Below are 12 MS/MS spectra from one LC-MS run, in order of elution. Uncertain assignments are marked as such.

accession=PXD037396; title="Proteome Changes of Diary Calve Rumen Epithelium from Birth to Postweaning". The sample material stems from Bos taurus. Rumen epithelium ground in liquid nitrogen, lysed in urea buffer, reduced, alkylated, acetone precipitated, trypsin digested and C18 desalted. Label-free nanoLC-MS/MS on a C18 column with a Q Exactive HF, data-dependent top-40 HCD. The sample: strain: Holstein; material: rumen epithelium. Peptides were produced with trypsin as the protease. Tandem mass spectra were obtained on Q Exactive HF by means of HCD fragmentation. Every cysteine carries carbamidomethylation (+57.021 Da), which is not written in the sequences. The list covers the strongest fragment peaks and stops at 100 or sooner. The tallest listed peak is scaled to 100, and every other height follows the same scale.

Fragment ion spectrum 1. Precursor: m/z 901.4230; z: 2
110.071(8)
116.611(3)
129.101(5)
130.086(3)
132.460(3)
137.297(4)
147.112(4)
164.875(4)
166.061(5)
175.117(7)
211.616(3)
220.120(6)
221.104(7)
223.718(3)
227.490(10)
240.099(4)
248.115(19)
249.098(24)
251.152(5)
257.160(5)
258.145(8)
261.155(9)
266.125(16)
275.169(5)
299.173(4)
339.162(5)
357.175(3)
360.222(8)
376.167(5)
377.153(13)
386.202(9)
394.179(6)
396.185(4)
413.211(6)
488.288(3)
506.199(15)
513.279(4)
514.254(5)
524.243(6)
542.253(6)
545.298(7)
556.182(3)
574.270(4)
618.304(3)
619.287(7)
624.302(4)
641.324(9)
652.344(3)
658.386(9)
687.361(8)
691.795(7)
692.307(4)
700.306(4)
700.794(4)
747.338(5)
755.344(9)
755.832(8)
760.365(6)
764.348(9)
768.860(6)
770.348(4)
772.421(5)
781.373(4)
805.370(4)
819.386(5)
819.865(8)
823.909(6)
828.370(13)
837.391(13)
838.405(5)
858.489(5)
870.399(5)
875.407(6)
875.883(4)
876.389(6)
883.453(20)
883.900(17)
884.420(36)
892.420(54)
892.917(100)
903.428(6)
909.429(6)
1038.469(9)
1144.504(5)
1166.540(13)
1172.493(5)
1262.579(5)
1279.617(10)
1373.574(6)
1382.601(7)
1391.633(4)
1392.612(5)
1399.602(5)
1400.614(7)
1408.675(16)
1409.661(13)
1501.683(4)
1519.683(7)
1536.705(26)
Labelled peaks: y1 +K 147.112; y2 +Q 275.169; y6 781.373; y7 +Q 909.429; y8 +E 1038.469; y9 +Q 1166.540; y10 +L 1279.617; y11 +E 1408.675; y12 +Q 1536.705; y12^2+ 768.860; y13^2+ +H 837.391; b2 +QH 266.125; b3 +Q 394.179; b9 1172.493; b11 +VQ 1399.602; b11^2+ 700.306; b12^2+ +Q 764.348; b13^2+ +Q 828.370; y1-H2O 129.101; y1-NH3 130.086; y2-H2O 257.160; y2-NH3 258.145; y3-NH3 386.202; y4-NH3 514.254; y10-NH3 1262.579; y11-NH3 1391.633; y12-NH3 1519.683; y12-NH3^2+ 760.365; b2-H2O 248.115; b2-NH3 249.098; b3-H2O 376.167; b3-NH3 377.153; b4-NH3 506.199; b5-H2O 618.304; b5-NH3 619.287; b6-NH3 747.338; b7-H2O 875.407; b7-NH3 876.389; b11-NH3 1382.601; b11-NH3^2+ 691.795; b12-H2O^2+ 755.344; b12-NH3^2+ 755.832; b13-NH3^2+ 819.865; parent-H2O^2+ 892.420; parent-NH3^2+ 892.917; H immonium 110.071; b11 isotope 1400.614
Sequence: QHQELQEQEVQQQK with a sodium ion in place of a proton (+21.982 Da) (unlocalised) (prob. 90%)

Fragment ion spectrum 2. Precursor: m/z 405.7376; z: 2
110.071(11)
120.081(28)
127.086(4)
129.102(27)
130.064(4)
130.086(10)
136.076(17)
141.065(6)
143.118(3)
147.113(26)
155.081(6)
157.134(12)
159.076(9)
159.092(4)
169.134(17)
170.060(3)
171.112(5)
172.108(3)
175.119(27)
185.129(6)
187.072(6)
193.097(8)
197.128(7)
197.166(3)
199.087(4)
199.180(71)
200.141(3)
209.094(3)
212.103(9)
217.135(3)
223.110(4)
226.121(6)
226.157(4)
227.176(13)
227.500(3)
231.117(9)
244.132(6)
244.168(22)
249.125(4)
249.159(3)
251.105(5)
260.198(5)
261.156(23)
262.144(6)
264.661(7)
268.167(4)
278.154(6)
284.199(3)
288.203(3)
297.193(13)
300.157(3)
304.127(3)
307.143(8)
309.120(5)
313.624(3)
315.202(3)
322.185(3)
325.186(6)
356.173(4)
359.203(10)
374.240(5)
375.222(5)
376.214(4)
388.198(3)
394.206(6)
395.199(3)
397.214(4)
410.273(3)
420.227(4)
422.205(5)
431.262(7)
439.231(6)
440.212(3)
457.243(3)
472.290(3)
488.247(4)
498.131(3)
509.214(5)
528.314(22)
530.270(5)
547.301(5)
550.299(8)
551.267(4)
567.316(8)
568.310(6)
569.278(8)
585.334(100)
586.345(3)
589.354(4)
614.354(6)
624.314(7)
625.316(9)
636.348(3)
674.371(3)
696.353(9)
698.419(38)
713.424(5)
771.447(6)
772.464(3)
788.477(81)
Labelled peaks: y1 +K 147.113; y2 +P 244.168; y3 +A 315.202; y6 +EAV 614.354; y7 +V 713.424; b2 +PV 197.128; b4 +EA 397.214; b6 +VA 567.316; y1-H2O 129.102; y1-NH3 130.086; y2-H2O 226.157; y3-H2O 297.193; a2 169.134
Sequence: PVEAVAPK (prob. 80%)

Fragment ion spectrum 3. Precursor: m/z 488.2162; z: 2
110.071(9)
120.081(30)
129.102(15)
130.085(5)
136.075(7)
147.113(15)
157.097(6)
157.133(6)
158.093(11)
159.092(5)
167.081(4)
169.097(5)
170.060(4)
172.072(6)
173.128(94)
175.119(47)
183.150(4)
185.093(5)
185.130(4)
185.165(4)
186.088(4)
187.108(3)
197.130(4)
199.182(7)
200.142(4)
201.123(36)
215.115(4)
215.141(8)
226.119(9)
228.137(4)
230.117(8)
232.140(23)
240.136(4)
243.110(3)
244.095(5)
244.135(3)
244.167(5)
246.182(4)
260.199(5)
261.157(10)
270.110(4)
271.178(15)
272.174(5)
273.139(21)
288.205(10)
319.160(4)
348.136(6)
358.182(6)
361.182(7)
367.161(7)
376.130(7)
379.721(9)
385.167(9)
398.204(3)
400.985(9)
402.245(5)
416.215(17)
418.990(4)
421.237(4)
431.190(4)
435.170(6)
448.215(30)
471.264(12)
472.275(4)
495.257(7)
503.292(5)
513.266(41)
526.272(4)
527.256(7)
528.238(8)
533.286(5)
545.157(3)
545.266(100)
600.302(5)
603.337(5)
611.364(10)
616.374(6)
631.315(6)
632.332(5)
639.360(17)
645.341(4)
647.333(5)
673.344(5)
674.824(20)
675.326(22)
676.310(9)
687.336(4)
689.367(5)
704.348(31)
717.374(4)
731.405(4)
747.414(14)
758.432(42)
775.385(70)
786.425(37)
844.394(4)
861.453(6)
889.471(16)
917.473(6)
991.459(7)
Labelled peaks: y1 +K 147.113; y3 +GD 319.160; y4 +P 416.215; y5 +P 513.266; y6 +S 600.302; y8 +N(-nh3)F 844.394; b3 +MN(-nh3)F 376.130; y1-H2O 129.102; y1-NH3 130.085; y4-H2O 398.204; y5-H2O 495.257; a3 348.136; F immonium 120.081
Sequence: MN(-nh3)FSPPGDK (prob. 40%)

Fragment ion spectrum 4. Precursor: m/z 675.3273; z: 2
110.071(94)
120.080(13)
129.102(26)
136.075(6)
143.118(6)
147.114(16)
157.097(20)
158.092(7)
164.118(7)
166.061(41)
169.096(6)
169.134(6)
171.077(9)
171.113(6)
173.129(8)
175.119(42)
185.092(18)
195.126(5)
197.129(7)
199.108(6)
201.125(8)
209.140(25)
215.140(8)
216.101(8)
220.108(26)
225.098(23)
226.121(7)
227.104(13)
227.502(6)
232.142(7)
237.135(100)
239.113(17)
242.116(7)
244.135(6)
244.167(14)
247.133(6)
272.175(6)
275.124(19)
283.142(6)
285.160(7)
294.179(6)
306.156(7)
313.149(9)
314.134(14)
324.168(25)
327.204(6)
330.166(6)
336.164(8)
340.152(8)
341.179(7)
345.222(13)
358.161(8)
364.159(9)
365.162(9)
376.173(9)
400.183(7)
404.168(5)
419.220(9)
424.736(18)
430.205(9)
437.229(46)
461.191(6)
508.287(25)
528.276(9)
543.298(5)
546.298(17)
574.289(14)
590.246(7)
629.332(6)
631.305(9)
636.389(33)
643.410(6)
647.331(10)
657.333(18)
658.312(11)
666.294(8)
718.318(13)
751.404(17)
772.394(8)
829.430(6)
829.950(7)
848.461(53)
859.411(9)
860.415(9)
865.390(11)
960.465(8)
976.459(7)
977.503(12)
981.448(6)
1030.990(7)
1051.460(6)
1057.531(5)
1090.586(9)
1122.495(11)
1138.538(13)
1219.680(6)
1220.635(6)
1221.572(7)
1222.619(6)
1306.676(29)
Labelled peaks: y1 +R 175.119; y2 +G 232.142; y6 718.318; y7 +F 865.390; y8 +W 1051.460; y9 +A 1122.495; y10 +V 1221.572; y1-NH3 158.092; F immonium 120.080
Sequence: KVAWFDQQN(deam)GR (prob. 35%) / KVAWFDQ(deam)QNGR (prob. 35%) / KVAWFDQQ(deam)NGR (prob. 10%)

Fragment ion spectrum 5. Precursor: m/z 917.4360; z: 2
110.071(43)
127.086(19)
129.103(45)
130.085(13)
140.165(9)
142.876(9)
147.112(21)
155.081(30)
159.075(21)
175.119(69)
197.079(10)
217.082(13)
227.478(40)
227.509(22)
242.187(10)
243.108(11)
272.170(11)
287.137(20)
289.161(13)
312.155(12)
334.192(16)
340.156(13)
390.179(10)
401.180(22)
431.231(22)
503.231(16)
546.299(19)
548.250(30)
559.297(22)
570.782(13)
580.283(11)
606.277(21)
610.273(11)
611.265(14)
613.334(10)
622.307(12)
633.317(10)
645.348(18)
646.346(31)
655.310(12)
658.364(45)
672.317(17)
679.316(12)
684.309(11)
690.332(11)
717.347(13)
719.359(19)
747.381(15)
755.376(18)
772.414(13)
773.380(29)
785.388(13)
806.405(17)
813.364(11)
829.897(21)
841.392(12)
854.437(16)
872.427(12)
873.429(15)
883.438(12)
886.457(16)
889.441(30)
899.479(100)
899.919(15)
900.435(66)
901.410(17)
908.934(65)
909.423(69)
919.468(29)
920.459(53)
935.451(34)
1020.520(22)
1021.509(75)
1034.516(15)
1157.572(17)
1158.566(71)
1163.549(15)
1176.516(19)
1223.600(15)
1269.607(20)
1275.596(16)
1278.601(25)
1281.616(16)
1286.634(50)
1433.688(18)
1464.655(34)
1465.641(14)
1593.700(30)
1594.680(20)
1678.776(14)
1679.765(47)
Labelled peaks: y1 +R 175.119; y2 +N 289.161; y4 +AA 431.231; y5 +Q 559.297; y6 +V 658.364; y7 +N(deam) 773.380; y8 +F 920.459; y9 +T 1021.509; y10 +H 1158.566; y11 +Q 1286.634; y12 +F 1433.688; y12^2+ 717.347; b2 +SA 159.075; b3 +Q 287.137; b4 +N 401.180; b5 +F 548.250; b7 +QH 813.364; b10 +TFN(deam) 1176.516; b11 +V 1275.596; y10-H2O^2+ 570.782; y11-NH3 1269.607; y14-NH3^2+ 829.897; parent-NH3^2+ 908.934; int. QNF 390.179; H immonium 110.071
Sequence: SAQNFQHTFN(deam)VQAANR (prob. 98%)
Mods: deamidation on N10; Calculated monoisotopic mass: 1832.8554 Da; Mass error: +1.1 ppm; Residues the ladder does not order: S1-A2

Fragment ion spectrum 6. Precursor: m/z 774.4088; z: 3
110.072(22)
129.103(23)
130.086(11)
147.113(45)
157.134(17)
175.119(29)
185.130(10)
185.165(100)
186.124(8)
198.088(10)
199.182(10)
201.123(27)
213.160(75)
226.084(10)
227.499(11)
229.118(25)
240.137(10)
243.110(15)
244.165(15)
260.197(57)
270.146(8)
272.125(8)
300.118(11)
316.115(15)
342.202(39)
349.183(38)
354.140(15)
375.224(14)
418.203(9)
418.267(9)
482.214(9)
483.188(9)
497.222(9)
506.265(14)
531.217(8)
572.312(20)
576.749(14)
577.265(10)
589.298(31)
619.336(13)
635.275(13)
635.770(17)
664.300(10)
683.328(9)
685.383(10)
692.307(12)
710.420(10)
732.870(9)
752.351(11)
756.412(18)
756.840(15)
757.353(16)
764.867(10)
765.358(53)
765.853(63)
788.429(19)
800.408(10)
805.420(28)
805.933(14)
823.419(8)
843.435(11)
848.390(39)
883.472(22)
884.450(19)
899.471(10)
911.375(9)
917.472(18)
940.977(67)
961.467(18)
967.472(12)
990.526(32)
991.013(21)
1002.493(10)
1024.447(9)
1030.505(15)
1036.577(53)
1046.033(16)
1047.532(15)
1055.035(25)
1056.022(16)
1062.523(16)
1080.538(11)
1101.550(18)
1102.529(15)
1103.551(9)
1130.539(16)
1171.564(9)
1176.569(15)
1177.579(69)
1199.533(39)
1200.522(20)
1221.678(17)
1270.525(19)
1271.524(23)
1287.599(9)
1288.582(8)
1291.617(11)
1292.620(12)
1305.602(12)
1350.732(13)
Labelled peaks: y1 +K 147.113; y2 +I 260.197; y4 +SA 418.267; y10 1036.577; y13 +EGK 1350.732; y15^2+ +CV 805.420; y17^2+ +GV 883.472; y18^2+ +N(deam) 940.977; y19^2+ +V 990.526; y20^2+ +E 1055.035; b2 +IV 213.160; b3 +E 342.202; y1-H2O 129.103; y1-NH3 130.086; y4-NH3^2+ 201.123; y20-H2O^2+ 1046.033; a2 185.165; int. VN(deam)G 272.125; H immonium 110.072
Sequence: IVEVN(deam)GVCVEGKPHGEVVSAIK (prob. 99%)
Mods: deamidation on N5; Calculated monoisotopic mass: 2320.2097 Da; Mass error: -2.2 ppm; Residues the ladder does not order: I1-V2, G6-V7, C8-V9, E10-K12, P13-V18, S19-A20

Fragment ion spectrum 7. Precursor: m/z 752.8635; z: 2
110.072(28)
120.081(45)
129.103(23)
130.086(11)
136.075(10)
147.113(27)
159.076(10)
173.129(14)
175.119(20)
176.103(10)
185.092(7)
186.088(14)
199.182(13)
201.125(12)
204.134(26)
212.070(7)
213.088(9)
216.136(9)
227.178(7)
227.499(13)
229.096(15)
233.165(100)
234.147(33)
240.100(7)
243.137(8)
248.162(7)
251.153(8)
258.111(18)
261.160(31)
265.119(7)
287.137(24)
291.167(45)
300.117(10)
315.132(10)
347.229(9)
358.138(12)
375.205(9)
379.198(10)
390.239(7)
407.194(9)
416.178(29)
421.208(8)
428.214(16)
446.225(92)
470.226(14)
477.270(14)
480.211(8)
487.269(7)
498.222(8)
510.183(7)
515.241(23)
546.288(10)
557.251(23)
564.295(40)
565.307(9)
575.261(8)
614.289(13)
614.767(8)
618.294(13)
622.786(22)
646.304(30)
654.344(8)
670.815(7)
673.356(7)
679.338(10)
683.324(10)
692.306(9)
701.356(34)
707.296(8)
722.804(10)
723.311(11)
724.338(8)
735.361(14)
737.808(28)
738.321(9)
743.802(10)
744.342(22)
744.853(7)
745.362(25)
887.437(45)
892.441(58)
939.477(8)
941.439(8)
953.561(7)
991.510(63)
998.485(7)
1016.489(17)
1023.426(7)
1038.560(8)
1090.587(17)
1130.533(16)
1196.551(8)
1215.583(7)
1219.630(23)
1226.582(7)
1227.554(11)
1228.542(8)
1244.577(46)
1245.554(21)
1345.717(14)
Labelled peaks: y1 +K 147.113; y2 +G 204.134; y3 +S 291.167; y4 +V 390.239; y5 +S 477.270; y6 +S 564.295; y7 +H 701.356; y8 +W 887.437; y9 +E 1016.489; y10 +N 1130.533; y11 +N 1244.577; y11^2+ 622.786; y12^2+ +I 679.338; b2 +FI 261.160; b3 +N 375.205; b5 +NE 618.294; b7 +WH 941.439; y1-H2O 129.103; y1-NH3 130.086; y6-H2O 546.288; y9-H2O 998.485; y10-NH3^2+ 557.251; y11-H2O 1226.582; y11-NH3 1227.554; b10-H2O 1196.551; b12-H2O^2+ 670.815; a2 233.165; parent-NH3^2+ 744.342; int. NNE 358.138; H immonium 110.072; F immonium 120.081
Sequence: FINNEWHSSVSGK (prob. 99%)
Mods: none; Calculated monoisotopic mass: 1503.7106 Da; Mass error: +1.2 ppm; Residues the ladder does not order: none

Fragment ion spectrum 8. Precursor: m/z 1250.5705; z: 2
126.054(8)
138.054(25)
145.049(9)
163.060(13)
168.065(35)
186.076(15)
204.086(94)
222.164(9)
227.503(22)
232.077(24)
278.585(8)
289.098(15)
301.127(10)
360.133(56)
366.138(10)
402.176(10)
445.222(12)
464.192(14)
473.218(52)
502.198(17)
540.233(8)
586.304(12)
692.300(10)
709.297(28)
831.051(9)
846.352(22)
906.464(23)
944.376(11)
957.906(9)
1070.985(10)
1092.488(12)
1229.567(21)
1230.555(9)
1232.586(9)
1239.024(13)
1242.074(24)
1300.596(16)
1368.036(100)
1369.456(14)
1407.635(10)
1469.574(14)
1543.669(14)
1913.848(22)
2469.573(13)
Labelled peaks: y5 709.297; y6 +H 846.352; y8 +FV 1092.488; y9 +H 1229.567; y10 +A 1300.596; y12 +DQ 1543.669; y15 +NQQ 1913.848; b2 +AC 232.077; b3 +Q 360.133; b4 +L 473.218; b5 +I 586.304; b12 1407.635; a4 445.222
Sequence: ACQLINQQDQAHFVHHYENF at M+1 (prob. 95%)
Mods: only the fixed ones; Calculated monoisotopic mass: 2498.1186 Da; Residues the ladder does not order: A1-C2, N6-Q8, D9-Q10, F13-V14, H16-F20

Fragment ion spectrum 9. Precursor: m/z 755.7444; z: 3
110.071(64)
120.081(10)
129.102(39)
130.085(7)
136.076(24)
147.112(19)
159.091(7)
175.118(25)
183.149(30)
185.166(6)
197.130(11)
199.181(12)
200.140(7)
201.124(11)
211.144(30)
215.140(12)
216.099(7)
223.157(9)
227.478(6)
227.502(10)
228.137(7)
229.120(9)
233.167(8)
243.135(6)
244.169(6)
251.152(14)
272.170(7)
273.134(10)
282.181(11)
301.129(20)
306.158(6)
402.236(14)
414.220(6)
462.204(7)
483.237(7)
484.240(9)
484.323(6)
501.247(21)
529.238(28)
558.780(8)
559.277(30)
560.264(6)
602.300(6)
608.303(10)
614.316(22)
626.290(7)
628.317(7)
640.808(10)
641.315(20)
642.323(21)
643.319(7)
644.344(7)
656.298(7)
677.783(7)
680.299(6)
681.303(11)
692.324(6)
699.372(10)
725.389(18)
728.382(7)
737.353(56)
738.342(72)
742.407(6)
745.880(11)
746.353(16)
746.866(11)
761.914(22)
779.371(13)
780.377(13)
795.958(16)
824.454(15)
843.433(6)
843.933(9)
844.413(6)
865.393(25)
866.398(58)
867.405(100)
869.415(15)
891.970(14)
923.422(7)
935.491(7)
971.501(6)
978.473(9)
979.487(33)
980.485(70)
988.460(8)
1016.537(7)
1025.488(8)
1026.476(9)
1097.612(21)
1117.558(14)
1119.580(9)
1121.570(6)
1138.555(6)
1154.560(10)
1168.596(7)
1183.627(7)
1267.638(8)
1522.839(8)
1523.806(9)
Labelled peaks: y1 +K 147.112; y4 +GPT 402.236; y6 +PD 614.316; y8 +PL 824.454; y12 1183.627; y15 +PLE 1522.839; y15^2+ 761.914; y16^2+ +Y 843.433; y17^2+ +P 891.970; y18^2+ +S 935.491; b2 +LP 211.144; b7 742.407; y1-H2O 129.102; y1-NH3 130.085; a2 183.149; Y immonium 136.076; y16^2+ isotope 843.933
Sequence: LPLASPYPLEGSSKPLPDGPTK at M+1 (prob. 90%)
Mods: none; Calculated monoisotopic mass: 2263.2100 Da; Residues the ladder does not order: L1-P2, L3-A4, P8-E10, G11-K14, P15-L16, P17-D18, G19-T21

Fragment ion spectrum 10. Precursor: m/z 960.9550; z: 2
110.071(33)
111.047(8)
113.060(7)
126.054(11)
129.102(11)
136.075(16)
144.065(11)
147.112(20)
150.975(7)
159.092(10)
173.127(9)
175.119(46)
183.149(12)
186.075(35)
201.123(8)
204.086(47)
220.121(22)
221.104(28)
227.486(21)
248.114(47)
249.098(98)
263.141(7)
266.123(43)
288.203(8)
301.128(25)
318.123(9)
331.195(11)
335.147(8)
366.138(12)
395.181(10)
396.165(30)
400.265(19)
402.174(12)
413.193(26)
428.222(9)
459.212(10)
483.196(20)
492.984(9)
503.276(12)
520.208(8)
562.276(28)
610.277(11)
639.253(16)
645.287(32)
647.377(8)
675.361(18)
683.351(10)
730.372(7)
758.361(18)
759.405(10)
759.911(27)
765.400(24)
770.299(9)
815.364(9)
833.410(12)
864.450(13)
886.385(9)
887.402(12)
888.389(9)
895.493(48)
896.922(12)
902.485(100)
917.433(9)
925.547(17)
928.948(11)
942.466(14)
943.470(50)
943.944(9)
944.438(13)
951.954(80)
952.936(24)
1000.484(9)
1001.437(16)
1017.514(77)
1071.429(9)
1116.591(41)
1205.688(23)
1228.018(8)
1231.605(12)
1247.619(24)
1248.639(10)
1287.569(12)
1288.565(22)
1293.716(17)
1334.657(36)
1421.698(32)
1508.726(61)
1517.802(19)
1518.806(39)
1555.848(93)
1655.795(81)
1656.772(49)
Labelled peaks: y1 +R 175.119; y2 +C 335.147; y4 +NL 562.276; y5 +I 675.361; y7 +NI 902.485; y8 +N(deam) 1017.514; y9 +V 1116.591; y10 +M 1247.619; y11 +S 1334.657; y12 +S 1421.698; y13 +S 1508.726; y14 +F 1655.795; y15^2+ +H 896.922; b2 +QH 266.123; b3 +F 413.193; y2-NH3 318.123; y8-NH3 1000.484; b2-H2O 248.114; b2-NH3 249.098; b3-H2O 395.181; b3-NH3 396.165; b4-NH3 483.196; b8-H2O 886.385; parent-H2O^2+ 951.954; H immonium 110.071
Sequence: QHFSSSMVN(deam)NIINLCR (prob. 98%)
Mods: deamidation on N9; Calculated monoisotopic mass: 1919.8982 Da; Mass error: -1.4 ppm; Residues the ladder does not order: N10-I11, N13-L14

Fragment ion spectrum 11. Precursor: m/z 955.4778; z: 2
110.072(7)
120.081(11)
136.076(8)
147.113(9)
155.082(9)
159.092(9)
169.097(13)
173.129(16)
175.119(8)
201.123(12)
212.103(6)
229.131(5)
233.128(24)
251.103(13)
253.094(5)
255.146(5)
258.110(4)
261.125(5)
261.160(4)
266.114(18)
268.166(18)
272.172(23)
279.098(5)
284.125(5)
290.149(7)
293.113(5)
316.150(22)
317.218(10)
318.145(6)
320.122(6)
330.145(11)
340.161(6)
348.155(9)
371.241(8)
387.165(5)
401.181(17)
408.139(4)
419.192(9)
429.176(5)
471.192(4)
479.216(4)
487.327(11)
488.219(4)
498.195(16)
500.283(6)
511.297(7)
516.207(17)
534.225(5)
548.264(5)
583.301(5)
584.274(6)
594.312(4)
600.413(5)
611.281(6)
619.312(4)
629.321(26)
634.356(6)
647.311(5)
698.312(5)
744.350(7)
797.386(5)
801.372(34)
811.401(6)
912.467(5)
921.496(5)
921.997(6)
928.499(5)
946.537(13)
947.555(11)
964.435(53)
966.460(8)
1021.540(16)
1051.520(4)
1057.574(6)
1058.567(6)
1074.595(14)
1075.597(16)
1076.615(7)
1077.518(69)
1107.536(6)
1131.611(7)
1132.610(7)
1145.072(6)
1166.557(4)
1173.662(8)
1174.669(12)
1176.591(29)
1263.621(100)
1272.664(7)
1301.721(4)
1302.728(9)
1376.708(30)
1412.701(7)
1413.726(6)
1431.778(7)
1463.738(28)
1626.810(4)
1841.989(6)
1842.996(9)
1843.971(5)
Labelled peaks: y1 +K 147.113; y3 +AV 317.218; y5 +GI 487.327; y6 +L 600.413; y9 +SMQ 946.537; y10 +Q(deam) 1075.597; y11 +V 1174.669; y12 +Q 1302.728; y13 +E 1431.778; b2 +SL 201.123; b3 +D 316.150; b4 +Y 479.216; b8 964.435; y10-H2O 1057.574; y10-NH3 1058.567; y13-H2O 1413.726; a2 173.129; Y immonium 136.076
Sequence: SLDYEQVQ(deam)SMQLGIAVK (prob. 60%) / SLDYEQ(deam)VQSMQLGIAVK (prob. 35%)

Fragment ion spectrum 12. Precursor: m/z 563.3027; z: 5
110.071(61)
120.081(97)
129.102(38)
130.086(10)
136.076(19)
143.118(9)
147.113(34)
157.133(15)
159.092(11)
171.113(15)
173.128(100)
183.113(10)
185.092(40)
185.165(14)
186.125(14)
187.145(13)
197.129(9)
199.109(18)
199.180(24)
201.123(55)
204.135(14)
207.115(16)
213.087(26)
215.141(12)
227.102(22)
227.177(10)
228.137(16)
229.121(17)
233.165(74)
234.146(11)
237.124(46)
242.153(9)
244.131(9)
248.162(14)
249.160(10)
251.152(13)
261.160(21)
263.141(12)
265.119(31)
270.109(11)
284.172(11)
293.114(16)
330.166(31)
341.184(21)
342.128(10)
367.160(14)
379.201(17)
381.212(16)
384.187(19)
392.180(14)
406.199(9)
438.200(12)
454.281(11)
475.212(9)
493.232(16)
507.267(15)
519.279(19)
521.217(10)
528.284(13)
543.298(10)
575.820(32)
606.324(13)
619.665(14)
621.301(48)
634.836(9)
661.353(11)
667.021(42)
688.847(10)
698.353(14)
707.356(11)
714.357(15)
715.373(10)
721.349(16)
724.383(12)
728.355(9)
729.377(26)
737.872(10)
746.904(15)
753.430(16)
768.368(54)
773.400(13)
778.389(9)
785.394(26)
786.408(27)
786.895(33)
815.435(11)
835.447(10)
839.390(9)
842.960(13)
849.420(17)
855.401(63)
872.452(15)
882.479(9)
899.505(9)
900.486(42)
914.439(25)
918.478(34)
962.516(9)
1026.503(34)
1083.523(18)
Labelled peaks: y1 +K 147.113; y2 +H 284.172; y4 +IG 454.281; y7 +EAV 753.430; y8 +F 900.486; y9^2+ +H 519.279; y10^2+ +I 575.820; y13^2+ +VQD 746.904; y14^2+ +H 815.435; b2 +FL 261.160; y1-H2O 129.102; y1-NH3 130.086; y8-H2O 882.479; y12-NH3^2+ 688.847; a2 233.165; H immonium 110.071; F immonium 120.081
Sequence: FLPERAVAAIN(deam)HVQDIHFEAVIGHK (prob. 50%) / FLPERAVAAINHVQDIHFEAVIGHK at M+1 (prob. 40%)